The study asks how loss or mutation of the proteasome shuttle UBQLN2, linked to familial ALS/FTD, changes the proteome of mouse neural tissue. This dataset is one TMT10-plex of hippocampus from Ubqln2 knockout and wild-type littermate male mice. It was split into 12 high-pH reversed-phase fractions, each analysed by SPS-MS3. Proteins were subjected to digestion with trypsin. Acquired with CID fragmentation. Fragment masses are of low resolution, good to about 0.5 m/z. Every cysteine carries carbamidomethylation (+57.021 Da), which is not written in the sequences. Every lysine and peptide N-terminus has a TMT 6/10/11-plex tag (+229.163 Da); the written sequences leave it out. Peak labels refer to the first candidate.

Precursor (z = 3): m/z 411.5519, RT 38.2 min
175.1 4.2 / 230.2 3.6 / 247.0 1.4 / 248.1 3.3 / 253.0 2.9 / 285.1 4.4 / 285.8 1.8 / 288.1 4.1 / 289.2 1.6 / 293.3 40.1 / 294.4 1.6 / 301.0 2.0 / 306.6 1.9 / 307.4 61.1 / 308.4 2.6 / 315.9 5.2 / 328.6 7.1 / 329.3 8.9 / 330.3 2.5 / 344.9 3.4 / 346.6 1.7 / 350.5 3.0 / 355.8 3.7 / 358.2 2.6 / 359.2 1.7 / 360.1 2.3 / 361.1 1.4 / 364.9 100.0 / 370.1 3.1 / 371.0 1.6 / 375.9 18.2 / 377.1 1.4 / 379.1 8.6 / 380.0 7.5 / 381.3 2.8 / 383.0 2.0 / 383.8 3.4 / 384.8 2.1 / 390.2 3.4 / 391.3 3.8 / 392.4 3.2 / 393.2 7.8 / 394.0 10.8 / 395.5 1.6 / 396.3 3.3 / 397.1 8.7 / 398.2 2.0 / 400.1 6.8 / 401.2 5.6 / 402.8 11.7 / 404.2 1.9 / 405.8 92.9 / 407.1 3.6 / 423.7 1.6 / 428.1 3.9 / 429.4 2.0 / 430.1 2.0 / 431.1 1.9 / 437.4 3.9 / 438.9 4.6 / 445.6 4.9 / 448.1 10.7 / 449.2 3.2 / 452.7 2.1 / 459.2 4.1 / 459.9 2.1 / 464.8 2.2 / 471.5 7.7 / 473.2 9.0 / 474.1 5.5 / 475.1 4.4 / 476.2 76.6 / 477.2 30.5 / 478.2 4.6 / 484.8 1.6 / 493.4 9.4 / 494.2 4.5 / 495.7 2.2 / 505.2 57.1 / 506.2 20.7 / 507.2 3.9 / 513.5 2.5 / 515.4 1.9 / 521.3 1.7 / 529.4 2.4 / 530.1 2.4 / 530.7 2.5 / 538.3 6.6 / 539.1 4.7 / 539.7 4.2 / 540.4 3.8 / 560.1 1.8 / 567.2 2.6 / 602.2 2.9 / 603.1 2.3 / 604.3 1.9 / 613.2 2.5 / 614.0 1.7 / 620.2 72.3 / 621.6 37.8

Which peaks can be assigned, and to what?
{"175.1": "y1 +R", "288.1": "y2 +L", "448.1": "y3 +C", "505.2": "y4 +G", "620.2": "y5 +D", "379.1": "y6++ +H", "329.3": "b1 +V", "476.2": "b2 +F", "613.2": "b3 +H", "307.4": "b3++", "364.9": "b4++ +D", "473.2": "b6++ +GC", "405.8": "prec-H2O+++", "449.2": "y3 M+1", "477.2": "b2 M+1", "506.2": "y4 M+1"}

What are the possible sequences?
VFHDGCLR
Confidence in the match: 99%